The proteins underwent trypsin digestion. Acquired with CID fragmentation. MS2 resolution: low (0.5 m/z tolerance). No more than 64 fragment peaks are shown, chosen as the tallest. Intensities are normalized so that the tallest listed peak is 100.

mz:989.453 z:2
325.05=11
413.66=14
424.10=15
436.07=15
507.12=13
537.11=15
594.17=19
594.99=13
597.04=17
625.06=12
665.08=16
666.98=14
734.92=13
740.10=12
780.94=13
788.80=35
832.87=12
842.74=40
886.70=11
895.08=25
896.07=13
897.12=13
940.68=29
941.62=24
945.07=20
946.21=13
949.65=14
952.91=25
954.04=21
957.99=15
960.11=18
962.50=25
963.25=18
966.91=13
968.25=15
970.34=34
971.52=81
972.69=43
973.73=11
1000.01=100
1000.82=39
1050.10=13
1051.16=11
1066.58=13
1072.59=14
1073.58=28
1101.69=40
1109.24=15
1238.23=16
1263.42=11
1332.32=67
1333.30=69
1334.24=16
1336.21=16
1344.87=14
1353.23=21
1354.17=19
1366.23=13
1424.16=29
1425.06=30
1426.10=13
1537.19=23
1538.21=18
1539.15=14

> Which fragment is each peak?
y4 436.07 | y5 +A 507.12 | y6 +S 594.17 | y7 +A 665.08 | y9 +DD 895.08 | y11 +DV 1109.24 | y12 +E 1238.23 | y13 +D 1353.23 | y14 +A 1424.16 | y15 +L 1537.19 | b7 625.06 | b8 +D 740.10 | y13-NH3 1336.21 | b4-NH3 325.05 | b5-NH3 424.10 | b6-NH3 537.11 | b14-H2O 1366.23 | a7 597.04 | y9 13C 896.07 | y13 13C 1354.17 | y15 13C 1538.21

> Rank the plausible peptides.
QAAAVLADEDVDDASASSSR 99%